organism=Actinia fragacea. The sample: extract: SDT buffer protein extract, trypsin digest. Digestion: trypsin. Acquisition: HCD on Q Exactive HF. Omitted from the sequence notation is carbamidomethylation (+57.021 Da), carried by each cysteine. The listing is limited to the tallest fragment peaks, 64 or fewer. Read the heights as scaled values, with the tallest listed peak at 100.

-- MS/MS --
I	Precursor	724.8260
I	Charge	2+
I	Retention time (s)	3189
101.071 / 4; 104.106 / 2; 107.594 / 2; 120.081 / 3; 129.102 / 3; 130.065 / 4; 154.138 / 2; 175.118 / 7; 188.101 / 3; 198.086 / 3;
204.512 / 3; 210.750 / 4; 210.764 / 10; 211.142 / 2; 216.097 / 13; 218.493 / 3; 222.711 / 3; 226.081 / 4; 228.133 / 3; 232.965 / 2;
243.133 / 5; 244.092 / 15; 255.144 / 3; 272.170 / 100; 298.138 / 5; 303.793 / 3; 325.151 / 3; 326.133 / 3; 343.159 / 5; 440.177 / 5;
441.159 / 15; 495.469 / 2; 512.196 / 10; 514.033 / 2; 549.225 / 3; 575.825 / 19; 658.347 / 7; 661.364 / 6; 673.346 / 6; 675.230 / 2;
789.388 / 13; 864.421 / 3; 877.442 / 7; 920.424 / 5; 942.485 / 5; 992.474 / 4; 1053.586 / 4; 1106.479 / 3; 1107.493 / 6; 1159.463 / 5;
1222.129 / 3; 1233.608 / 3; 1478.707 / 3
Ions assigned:
- 101.071: a1
- 175.118: y1
- 216.097: a2
- 226.081: b2-H2O
- 244.092: b2
- 255.144: y2-NH3
- 272.170: y2
- 325.151: b3-H2O
- 326.133: b3-NH3
- 343.159: b3
- 440.177: b4-H2O
- 441.159: b4-NH3
- 512.196: b5-NH3
- 658.347: y6
- 789.388: y7
- 920.424: y8
- 1159.463: b11-H2O
Matches:
#1 QDVDAMMSLADPR [confident, 99%]
Calculated monoisotopic mass: 1447.6435 Da; Precursor mass error: -4.2 ppm; Bonds covered: 7 of 12; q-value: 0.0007; Observed mass: 1447.637 Da; Residues whose order the peaks leave open: Q1-D2, D4-A5, S8-D11